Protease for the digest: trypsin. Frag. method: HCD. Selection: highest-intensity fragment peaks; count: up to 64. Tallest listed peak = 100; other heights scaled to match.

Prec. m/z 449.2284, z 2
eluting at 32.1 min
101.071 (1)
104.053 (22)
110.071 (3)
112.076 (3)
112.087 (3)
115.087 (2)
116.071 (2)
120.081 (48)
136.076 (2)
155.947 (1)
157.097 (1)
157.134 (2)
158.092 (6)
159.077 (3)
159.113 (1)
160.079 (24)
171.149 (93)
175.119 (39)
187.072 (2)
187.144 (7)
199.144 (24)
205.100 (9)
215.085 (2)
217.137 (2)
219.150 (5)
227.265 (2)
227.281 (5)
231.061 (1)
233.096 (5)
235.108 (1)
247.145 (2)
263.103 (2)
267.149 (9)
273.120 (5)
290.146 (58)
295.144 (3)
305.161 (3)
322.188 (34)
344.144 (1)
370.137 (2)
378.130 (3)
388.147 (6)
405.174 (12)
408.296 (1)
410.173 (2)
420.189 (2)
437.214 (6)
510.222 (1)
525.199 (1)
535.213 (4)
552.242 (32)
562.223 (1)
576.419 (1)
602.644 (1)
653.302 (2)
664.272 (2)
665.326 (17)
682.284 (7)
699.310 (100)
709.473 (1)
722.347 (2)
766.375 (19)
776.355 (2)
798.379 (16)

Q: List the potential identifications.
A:
* VVFFDDR	99%

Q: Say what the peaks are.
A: 175.12 -> y1, 290.15 -> y2, 405.17 -> y3, 552.24 -> y4, 699.31 -> y5, 798.38 -> y6, 199.14 -> b2, 158.09 -> y1-NH3, 273.12 -> y2-NH3, 388.15 -> y3-NH3, 535.21 -> y4-NH3, 682.28 -> y5-NH3, 171.15 -> a2, 219.15 -> int. VF-CO, 231.06 -> int. DD, 235.11 -> int. FD-CO, 247.15 -> int. VF, 263.10 -> int. FD, 267.15 -> int. FF-CO, 295.14 -> int. FF, 378.13 -> int. FDD, 410.17 -> int. FFD, 525.20 -> int. FFDD, 112.09 -> R-NH3 immonium, 120.08 -> F immonium